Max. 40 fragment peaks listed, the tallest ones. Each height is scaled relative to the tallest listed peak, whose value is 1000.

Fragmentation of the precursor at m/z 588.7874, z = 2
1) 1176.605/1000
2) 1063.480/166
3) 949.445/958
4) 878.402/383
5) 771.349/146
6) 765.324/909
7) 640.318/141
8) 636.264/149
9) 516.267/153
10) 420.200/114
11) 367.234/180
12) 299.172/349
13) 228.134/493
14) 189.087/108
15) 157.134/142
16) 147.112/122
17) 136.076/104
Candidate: INALETDNMR (99%)
Modifications: none | Molecular formula: C47H81N15O18S | Monoisotopic mass: 1175.5605 Da | Explained intensity: 60% | Bonds covered: 5 of 9 | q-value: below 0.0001 | Order not fixed by the main ion series: E5-D7, N8-R10
Peak labels:
- b2, 228.134
- b3, 299.172
- y3, 420.200
- y6, 765.324
- y7, 878.402
- y8, 949.445
- y9, 1063.480

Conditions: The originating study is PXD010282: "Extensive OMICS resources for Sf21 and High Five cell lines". The study covers Spodoptera frugiperda and Trichoplusia ni. Conditions of this sample: strain: High Five; material: cells; extract: tryptic peptides, high pH reversed-phase prefractionated; method: MaxQuant Andromeda peak list, HCD FTMS. Digestion enzyme: trypsin. Processing: isotope clusters collapsed and converted to charge 1; other peaks left as measured.